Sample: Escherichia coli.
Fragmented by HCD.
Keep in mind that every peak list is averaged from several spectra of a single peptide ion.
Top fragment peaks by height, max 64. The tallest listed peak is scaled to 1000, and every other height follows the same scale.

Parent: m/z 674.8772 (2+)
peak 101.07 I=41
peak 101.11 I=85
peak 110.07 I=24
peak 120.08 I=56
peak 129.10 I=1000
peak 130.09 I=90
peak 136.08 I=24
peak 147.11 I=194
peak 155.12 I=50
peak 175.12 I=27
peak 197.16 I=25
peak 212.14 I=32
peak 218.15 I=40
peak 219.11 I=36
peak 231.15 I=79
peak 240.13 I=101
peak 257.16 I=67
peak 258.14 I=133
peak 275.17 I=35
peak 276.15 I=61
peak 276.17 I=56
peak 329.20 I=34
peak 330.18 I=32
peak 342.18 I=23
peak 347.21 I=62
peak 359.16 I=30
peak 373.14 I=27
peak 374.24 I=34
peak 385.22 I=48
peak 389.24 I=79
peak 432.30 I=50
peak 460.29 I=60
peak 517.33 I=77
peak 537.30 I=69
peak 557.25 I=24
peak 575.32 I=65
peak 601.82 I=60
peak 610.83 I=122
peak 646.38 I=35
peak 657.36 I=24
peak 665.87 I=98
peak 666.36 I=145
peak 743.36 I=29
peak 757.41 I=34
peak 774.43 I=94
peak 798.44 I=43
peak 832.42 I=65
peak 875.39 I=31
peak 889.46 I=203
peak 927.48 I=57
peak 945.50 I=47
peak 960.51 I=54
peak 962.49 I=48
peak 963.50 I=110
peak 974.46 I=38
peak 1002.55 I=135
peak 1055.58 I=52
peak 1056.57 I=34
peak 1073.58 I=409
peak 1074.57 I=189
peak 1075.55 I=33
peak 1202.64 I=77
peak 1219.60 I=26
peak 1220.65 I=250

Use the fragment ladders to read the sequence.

The precursor m/z of 674.8772 at charge 2+ translates to a neutral mass of 1347.740 Da.

y ions, from the C-terminus, starting at water plus a proton (19.018):
y1 147.11: +128.09 = K
y2 276.15: +129.04 = E
y3 389.24: +113.09 = L/I
y4 517.33: +128.09 = K
y5 646.38: +129.05 = E
y6 774.43: +128.05 = Q
y7 889.46: +115.03 = D
y8 1002.55: +113.09 = L/I
y10 1220.65: +218.10 = possibly A + F
Final y -> MH+: 128.10 = K

The b ions, taken from the N-terminus, build up from a proton (1.007):
b2 276.17: +275.16 = possibly F + K
b3 347.21: +71.04 = A
b4 460.29: +113.08 = L/I
b5 575.32: +115.03 = D
b7 832.42: +257.10 = possibly A + W, or E + Q
b8 960.51: +128.09 = K
b10 1202.64: +242.13 = possibly E + L/I, or K + N
From the last b ion to the whole peptide (MH+ - H2O): 128.10 = K

Given the precursor mass, the b ion at 276.17 and the y ion at 1220.65 break bonds that are 147.07 apart: F

Spectrum assigned to KFAIDQEKLEK (calc. 1347.740 Da). The steps do not tell L from I, so the letters chosen there are not shown by the ladders.

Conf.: 0.99
Fragment annotation:
y1: 147.11
y2: 276.15
y3: 389.24
y4: 517.33
y5: 646.38
y6: 774.43
y7: 889.46
y8: 1002.55
y10: 1220.65
y10^2+: 610.83
b2: 276.17
b3: 347.21
b4: 460.29
b5: 575.32
b7: 832.42
b8: 960.51
b9^2+: 537.30
b10: 1202.64
b10^2+: 601.82
y1-H2O: 129.10
y1-NH3: 130.09
y2-H2O: 258.14
y6-NH3: 757.41
b3-H2O: 329.20
b3-NH3: 330.18
b9-H2O: 1055.58
b9-NH3: 1056.57
a1: 101.11
a4: 432.30
p-H2O^2+: 665.87
p-NH3^2+: 666.36
internal FA: 219.11
internal DQE: 373.14
Imm-Q: 101.07
Imm-F: 120.08